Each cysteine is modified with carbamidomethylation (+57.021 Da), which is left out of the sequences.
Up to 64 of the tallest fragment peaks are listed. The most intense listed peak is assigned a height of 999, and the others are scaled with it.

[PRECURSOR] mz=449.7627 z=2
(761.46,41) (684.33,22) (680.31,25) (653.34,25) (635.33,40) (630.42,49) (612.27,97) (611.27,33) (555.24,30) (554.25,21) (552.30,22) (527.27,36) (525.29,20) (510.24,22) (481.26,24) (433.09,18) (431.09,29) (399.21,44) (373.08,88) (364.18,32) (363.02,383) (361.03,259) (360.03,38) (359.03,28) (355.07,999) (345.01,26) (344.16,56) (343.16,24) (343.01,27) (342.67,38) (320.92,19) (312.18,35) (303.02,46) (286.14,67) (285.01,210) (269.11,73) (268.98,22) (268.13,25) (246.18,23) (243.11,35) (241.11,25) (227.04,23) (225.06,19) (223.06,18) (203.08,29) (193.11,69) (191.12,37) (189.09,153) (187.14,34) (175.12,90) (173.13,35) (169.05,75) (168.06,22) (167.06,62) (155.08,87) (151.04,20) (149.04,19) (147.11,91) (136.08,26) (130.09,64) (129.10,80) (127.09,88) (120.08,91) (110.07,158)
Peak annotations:
- y1 +K, 147.11
- y2 +V, 246.18
- y6, 630.42
- y7 +M, 761.46
- b2 +HM, 269.11
- b4 +LV, 481.26
- b5 +A, 552.30
- b6 +T, 653.34
- y1-18, 129.10
- y1-17, 130.09
- b3-18, 364.18
- b6-18, 635.33
- a2, 241.11
- imm. H, 110.07
Proposed peptides:
1. HMLVATVK | 90%
Modifications: none; Precursor mass error: +0.3 ppm; Intensity explained: 16%; Bond coverage: 6 of 7; Protein: Crossover junction endonuclease MUS81 (A0A0F7SL44); Residues: 383-390; Organism: Phaffia rhodozyma; Observed mass: 897.511 Da

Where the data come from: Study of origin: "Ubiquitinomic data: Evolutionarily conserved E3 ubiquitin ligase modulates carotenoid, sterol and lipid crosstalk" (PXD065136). The origin of the sample is Phaffia rhodozyma. Conditions of this sample: strain: CBS 6938; genotype: wild type; material: cells; time: 12 h culture; extract: K-ε-GG ubiquitin remnant peptide enrichment. Protease: trypsin. The peptide ions were fragmented by HCD; the mass spectrometer was Q Exactive HF-X.